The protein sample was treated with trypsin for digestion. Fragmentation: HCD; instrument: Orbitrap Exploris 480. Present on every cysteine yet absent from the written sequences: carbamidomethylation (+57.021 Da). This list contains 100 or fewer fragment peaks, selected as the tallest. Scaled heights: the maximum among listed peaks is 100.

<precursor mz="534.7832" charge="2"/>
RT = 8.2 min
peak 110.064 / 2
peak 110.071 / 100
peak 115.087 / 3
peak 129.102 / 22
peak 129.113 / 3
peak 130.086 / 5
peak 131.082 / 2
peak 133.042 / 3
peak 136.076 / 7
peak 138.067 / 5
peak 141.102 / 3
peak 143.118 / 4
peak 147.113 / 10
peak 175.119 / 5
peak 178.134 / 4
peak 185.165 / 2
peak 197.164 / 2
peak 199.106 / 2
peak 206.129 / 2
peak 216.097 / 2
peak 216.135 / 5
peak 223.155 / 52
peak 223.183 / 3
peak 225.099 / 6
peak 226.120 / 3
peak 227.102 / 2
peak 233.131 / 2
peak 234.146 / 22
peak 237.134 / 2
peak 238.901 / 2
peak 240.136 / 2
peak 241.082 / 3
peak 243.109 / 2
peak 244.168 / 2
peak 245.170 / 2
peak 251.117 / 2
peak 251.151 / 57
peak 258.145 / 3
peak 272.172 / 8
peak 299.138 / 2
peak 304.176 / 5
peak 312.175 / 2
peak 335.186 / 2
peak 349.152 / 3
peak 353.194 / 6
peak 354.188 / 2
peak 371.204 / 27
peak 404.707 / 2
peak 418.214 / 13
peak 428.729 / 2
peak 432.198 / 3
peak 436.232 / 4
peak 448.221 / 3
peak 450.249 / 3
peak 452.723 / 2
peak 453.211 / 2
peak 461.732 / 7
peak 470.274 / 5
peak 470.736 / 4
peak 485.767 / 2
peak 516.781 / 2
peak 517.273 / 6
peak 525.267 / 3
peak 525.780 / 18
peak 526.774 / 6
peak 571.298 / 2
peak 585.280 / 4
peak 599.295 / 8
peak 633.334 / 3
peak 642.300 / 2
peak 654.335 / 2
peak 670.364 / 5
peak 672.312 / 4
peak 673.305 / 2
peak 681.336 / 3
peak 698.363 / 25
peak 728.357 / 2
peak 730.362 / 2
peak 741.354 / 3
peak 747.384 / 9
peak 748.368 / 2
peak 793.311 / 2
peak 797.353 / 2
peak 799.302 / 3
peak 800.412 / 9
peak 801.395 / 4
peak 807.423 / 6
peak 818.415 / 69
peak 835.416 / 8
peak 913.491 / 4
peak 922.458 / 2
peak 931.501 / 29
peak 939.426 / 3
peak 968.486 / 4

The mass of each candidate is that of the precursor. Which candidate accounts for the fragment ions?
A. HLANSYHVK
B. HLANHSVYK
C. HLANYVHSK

Answer: C
Totals of matched b and y ions: 9 for A, 9 for B and 16 for C.

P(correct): 99%
Annotation: y(1) at 147.113, y(2) at 234.146, y(3) at 371.204, y(4) at 470.274, y(5) at 633.334, y(6) at 747.384, y(7) at 818.415, y(8) at 931.501, b(2) at 251.151, b(4) at 436.232, b(5) at 599.295, b(6) at 698.363, b(7) at 835.416, b(7) 2+ at 418.214, b(8) at 922.458, b(8) 2+ at 461.732, y(1)-H2O at 129.102, y(1)-NH3 at 130.086, y(2)-H2O at 216.135, y(3)-H2O at 353.194, y(6)-NH3 at 730.362, y(7)-H2O at 800.412, y(7)-NH3 at 801.395, y(8)-H2O at 913.491, b(3)-H2O at 304.176, b(6)-NH3 at 681.336, b(8)-H2O 2+ at 452.723, b(8)-NH3 2+ at 453.211, a(2) at 223.155, a(5) at 571.298, a(6) at 670.364, a(7) at 807.423, precursor-H2O 2+ at 525.780, int HS at 225.099, int VH at 237.134, int ANY at 349.152, int ANYV at 448.221, Imm-H at 110.071, Imm-Y at 136.076